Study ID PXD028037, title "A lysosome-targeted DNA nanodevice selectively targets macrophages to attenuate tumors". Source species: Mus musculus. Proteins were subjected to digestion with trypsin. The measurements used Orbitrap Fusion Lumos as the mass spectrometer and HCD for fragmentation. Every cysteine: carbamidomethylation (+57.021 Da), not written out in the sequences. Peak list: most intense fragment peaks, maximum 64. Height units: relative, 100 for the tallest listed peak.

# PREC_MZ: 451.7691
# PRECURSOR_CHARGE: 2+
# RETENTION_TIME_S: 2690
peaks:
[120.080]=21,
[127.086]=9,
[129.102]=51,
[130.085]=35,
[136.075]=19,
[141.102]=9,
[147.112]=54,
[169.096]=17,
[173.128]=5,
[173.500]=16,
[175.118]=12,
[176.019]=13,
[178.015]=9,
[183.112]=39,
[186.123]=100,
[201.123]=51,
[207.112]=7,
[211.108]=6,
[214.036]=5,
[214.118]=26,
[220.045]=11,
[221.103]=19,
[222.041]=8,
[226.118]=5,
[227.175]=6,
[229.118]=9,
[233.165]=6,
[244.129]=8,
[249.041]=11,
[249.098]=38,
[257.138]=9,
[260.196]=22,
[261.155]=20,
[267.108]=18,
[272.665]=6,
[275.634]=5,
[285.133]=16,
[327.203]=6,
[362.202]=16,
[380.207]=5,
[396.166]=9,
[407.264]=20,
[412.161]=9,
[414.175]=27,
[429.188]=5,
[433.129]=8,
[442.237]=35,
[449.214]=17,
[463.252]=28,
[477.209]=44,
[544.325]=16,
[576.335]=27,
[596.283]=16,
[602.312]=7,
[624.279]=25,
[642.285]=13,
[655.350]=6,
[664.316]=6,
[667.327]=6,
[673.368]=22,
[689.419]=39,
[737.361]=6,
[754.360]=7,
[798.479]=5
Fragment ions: 129.10 is y1-H2O+; 130.09 is y1-NH3+; 147.11 is y1+; 186.12 is a2+; 214.12 is b2+; 244.13 is y2-NH3+; 261.16 is y2+; 327.20 is b3+; 362.20 is y3+; 463.25 is y4+; 576.34 is y5+; 689.42 is y6+
Assignment: NVILTTNK
Estimated confidence: 99%
Elemental formula: C39H71N11O13
Calculated mass: 901.5233 Da
Intensity explained: 36%
Backbone bonds with an ion: 6 of 7
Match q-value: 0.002
From protein: T-lymphocyte surface antigen Ly-9 (Ly9, Q01965)
Position in protein: 137-144
Species: Mus musculus
Measured neutral mass: 901.524 Da
Order not shown by the fragments: N1-V2
Looks chimeric with: EVEHFLK/2 at m/z 451.24, with 229.12 is b2+; 260.20 is y2+; 407.26 is y3+; 544.33 is y4+; 642.29 is b5+; 673.37 is y5+